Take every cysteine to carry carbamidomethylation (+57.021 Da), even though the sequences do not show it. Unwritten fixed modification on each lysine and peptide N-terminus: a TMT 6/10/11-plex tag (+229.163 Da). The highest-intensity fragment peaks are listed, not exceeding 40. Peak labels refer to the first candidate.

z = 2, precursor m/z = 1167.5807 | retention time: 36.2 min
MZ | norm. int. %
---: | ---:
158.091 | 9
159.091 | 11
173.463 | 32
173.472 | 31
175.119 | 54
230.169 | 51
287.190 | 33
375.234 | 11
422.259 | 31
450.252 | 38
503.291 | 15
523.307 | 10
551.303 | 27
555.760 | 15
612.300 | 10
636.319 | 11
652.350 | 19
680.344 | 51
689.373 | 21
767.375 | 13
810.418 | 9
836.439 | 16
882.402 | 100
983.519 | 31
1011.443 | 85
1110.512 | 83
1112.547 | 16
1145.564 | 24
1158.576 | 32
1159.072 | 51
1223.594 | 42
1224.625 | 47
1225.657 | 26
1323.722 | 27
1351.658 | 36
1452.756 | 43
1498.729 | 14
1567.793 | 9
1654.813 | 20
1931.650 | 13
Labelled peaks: {"y1-NH3": 158.091, "imm(W)": 159.091, "y1": 175.119, "intact tag": 230.169, "b1": 287.190, "y3": 375.234, "a2": 422.259, "b2": 450.252, "y4": 503.291, "a3": 523.307, "b3": 551.303, "a4": 652.350, "b4": 680.344, "y5": 689.373, "b5": 767.375, "y6": 836.439, "b6": 882.402, "y7": 983.519, "b7": 1011.443, "b8": 1110.512, "precursor-H2O++": 1158.576, "precursor-NH3++": 1159.072, "b9": 1223.594, "y10": 1323.722, "b10": 1351.658, "y11": 1452.756, "b11": 1498.729, "y12": 1567.793, "y13": 1654.813}
Match: GYTESDEVIQFFWQTVR
P(correct): 99%
Chemical formula: C105[13C]4H157N24[15N]O32; Monoisotopic mass: 2333.1531 Da; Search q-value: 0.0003; Source protein: E3 ubiquitin-protein ligase RSP5 (RSP5, G0S9J5); Position in protein: 718-734; Protein's organism: Chaetomium thermophilum; Measured neutral mass: 2333.147 Da; Residues the ladder does not order: T15-V16

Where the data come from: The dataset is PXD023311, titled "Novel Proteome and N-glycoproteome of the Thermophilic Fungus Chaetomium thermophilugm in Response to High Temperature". This one is from Thermochaetoides thermophila. Experimental condition: strain: CGMCC 3.17990; material: mycelium; medium: CCM medium; time: 3 days growth; temperature: 30, 50 and 55 °C mixed in one TMT set; fraction: 7. The digesting enzyme was trypsin. Instrument used: Q Exactive Plus. Fragmentation used: HCD.